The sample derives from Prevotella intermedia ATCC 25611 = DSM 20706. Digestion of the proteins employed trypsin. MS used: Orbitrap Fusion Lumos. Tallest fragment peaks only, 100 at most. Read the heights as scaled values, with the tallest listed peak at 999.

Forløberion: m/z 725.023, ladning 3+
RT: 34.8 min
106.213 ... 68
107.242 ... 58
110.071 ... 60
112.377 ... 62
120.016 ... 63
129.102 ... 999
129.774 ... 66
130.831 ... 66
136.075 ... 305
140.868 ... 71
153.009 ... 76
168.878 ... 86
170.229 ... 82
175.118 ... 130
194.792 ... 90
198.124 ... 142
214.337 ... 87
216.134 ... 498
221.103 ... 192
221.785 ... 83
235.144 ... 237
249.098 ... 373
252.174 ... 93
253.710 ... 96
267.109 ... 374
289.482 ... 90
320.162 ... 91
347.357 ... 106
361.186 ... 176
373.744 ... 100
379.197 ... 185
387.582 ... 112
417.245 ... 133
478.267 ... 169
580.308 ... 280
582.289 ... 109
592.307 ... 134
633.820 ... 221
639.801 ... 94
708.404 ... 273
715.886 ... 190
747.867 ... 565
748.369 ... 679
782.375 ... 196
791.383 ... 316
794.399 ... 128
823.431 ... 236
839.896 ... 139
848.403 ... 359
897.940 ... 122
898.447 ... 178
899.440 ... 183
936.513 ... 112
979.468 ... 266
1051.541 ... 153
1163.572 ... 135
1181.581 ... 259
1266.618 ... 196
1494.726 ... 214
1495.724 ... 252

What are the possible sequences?
SKYVNSPMSQDIDKYIER (confidence 0.99)

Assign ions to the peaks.
- y12(2+) iso1, 748.369
- y12(2+), 747.867
- b2, 216.134
- y14(2+), 848.403
- y13(2+), 791.383
- Y immonium, 136.075
- y4, 580.308
- y5, 708.404
- y16(2+), 979.468
- y12 iso1, 1495.724
- y6, 823.431
- y10(2+), 633.820
- y12, 1494.726
- y13-18(2+), 782.375
- b3, 379.197
- y15(2+) iso1, 898.447
- b3-18, 361.186
- b4, 478.267
- y8, 1051.541
- b2-18, 198.124
- y14-17(2+), 839.896
- b5, 592.307
- y3, 417.245
- y1, 175.118
- y15(2+), 897.940
- y7, 936.513